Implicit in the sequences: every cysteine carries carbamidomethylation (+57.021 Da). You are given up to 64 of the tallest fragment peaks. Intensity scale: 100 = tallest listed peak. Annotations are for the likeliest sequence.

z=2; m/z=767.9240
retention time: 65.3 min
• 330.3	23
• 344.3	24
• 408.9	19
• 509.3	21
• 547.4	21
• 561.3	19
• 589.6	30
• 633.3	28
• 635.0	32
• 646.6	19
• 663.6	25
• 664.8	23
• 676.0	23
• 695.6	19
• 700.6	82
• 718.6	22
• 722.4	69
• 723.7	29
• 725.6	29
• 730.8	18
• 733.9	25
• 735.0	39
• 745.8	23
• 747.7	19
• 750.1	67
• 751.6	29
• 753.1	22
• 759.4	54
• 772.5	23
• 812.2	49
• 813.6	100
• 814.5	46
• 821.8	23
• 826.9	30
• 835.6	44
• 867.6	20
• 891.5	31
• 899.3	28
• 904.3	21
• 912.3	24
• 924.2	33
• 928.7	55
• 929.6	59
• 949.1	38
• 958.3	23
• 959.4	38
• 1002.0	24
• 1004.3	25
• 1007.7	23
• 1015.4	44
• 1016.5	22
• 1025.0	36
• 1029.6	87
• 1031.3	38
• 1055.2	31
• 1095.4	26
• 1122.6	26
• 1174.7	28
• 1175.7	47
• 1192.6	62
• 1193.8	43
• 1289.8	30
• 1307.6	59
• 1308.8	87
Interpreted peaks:
y3-NH3	344.3
y6	700.6
y12++	718.6
b6	722.4
prec-H2O++	759.4
y7	813.6
y7 isotope	814.5
b7	835.6
y8	928.7
y9	1029.6
b10 or y10-H2O	1174.7
y10	1192.6
y11-H2O	1289.8
y11	1307.6
ID: VKDYTDLPEITLK
Chance of being right: 99%
Chemical formula: C70H115N15O23
Precursor error: +2.9 ppm
Order taken from the database: P8-K13

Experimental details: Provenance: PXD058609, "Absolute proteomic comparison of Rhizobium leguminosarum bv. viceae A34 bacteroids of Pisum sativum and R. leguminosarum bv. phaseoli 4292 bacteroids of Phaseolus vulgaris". Recorded for this sample: material: root nodule bacteroids. The protein sample was treated with trypsin for digestion. For these measurements the instrument was LTQ Orbitrap and fragmentation was done by CID. Fragments were measured at unit resolution, so match them within 0.5 m/z.